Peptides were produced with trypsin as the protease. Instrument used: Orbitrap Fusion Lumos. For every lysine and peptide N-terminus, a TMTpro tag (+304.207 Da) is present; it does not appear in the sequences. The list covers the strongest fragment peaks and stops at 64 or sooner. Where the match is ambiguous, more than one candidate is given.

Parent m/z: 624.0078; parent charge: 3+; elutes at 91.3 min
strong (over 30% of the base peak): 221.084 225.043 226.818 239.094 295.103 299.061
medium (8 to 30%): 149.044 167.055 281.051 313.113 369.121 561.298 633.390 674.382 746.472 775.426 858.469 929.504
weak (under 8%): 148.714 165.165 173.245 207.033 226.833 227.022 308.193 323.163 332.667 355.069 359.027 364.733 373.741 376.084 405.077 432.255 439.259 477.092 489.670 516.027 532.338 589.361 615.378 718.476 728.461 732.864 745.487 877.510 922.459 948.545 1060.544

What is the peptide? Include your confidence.
1) GLGTLMAM[Oxidation]TLESVAR: very high, 99%

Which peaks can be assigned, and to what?
633.390 b4
746.472 b5
775.426 y7
929.504 y9-CH4SO
858.469 y8-CH4SO
674.382 y6
561.298 y5
615.378 b4-H2O
432.255 y4
877.510 b6
948.545 b7
1060.544 y10-CH4SO
922.459 y8
728.461 b5-H2O
532.338 b3
718.476 a5